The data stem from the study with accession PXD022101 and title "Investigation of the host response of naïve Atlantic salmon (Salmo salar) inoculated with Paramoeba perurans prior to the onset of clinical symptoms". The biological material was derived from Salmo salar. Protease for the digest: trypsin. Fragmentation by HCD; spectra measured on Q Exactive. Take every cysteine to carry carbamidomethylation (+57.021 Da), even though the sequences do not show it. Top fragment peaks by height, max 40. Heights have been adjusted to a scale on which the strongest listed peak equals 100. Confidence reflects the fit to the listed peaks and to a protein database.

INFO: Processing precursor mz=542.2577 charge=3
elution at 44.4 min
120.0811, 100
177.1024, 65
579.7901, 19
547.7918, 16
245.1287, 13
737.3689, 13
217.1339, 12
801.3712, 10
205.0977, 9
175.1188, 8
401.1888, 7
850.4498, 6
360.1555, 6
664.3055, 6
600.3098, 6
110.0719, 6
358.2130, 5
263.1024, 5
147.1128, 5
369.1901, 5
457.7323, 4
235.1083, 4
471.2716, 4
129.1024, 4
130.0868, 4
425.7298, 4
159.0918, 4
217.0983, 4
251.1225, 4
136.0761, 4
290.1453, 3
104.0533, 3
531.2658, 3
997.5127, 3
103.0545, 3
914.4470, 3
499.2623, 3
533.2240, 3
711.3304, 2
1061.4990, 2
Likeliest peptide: GFFDPFLHENVM(ox)R - secure
Precursor mass error: +0.5 ppm | Intensity explained: 89% | Bond coverage: 7 of 12 | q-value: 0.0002 | Protein: Carboxypeptidase N subunit 2 (zgc:153913, A0A1S3QZ02) | Protein positions: 382-394 | Neutral mass: 1623.751 Da | Residues whose order the peaks leave open: G1-F2, F3-D4, E9-M12
Assigned peaks:
104.0533  M immonium
110.0719  H immonium
120.0811  F immonium
175.1188  y1
177.1024  a2
205.0977  b2
217.1339  internal PF-CO
235.1083  internal FD-CO
245.1287  internal PF
263.1024  internal FD
358.2130  internal PFL
360.1555  internal FDP
369.1901  y6-CH4SO++
401.1888  y6++
425.7298  y7-CH4SO++
457.7323  y7++
471.2716  y4-CH4SO
499.2623  y8-CH4SO++
531.2658  y8++
547.7918  y9-CH4SO++
579.7901  y9++
600.3098  y5-CH4SO
664.3055  y5
737.3689  y6-CH4SO
801.3712  y6
850.4498  y7-CH4SO
914.4470  y7